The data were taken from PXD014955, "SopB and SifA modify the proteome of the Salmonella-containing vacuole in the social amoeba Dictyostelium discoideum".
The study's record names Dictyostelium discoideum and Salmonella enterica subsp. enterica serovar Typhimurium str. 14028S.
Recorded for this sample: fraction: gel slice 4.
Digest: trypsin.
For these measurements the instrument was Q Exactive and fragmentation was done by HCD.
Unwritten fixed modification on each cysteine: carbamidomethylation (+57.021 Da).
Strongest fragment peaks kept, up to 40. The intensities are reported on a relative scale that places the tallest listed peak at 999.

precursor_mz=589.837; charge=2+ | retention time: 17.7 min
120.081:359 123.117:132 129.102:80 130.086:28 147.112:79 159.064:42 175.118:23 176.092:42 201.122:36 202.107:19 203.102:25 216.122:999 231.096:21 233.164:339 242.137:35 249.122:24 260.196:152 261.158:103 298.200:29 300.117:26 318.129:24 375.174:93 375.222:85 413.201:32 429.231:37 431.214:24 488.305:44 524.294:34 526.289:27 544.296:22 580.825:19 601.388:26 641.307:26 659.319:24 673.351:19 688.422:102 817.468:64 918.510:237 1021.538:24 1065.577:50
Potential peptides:
* LFTESLIDLK | 99%
PTMs: none | Monoisotopic mass: 1177.6594 Da | Intensity explained: 56% | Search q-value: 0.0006 | Stretches of unproven order: none
Fragment assignments:
- 120.081: immonium F
- 129.102: y1-H2O
- 130.086: y1-NH3
- 147.112: y1
- 201.122: internal-SL
- 203.102: internal-TE-CO
- 231.096: internal-TE
- 233.164: a2
- 249.122: internal-FT
- 260.196: y2
- 261.158: b2
- 300.117: internal-TES-H2O
- 318.129: internal-TES
- 375.222: y3
- 429.231: internal-SLID
- 431.214: internal-TESL
- 488.305: y4
- 580.825: precursor-H2O^2+
- 601.388: y5
- 673.351: b6-H2O
- 688.422: y6
- 817.468: y7
- 918.510: y8
- 1065.577: y9